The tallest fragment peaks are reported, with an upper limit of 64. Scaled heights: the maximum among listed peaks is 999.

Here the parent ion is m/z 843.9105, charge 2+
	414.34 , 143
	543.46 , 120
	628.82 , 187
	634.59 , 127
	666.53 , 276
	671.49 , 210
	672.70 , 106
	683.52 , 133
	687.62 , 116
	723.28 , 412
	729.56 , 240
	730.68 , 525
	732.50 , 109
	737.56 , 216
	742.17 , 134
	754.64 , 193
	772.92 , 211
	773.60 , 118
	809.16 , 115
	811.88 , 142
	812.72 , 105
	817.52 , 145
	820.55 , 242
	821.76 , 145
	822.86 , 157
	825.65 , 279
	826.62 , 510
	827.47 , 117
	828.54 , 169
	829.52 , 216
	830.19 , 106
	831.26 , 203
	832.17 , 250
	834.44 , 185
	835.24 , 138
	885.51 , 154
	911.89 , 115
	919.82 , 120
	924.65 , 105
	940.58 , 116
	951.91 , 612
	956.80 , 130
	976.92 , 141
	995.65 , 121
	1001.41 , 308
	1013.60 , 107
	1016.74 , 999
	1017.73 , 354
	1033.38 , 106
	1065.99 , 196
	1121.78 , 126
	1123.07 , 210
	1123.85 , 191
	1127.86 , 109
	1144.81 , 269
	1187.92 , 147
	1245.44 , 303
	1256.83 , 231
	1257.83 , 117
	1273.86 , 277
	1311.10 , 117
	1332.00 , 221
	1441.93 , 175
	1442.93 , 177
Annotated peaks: b3 (414.34), b4 (543.46), y6 (634.59), b5 (671.49), y13^2 (730.68), y8 (820.55), y10 (1016.74), y10 isotope (1017.73), y11 (1144.81), y12 (1273.86)
Proposed sequence: NLWEQPVDAGSISDR (0.99)
Formula: C72H111N21O26; Precursor mass error: +3.3 ppm; Intensity explained: 25%; Bond coverage: 6 of 14; Neutral mass: 1685.806 Da

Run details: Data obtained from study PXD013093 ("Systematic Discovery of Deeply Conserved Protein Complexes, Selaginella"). The sample derives from Selaginella moellendorffii. Conditions of this sample: run type: fraction series; material: green tissue; extract: native protein extract, size exclusion chromatography; fraction: SEC fraction 20. Protease for the digest: trypsin. Which instrument? Orbitrap Fusion Lumos. Fragment tolerance: 0.5 m/z.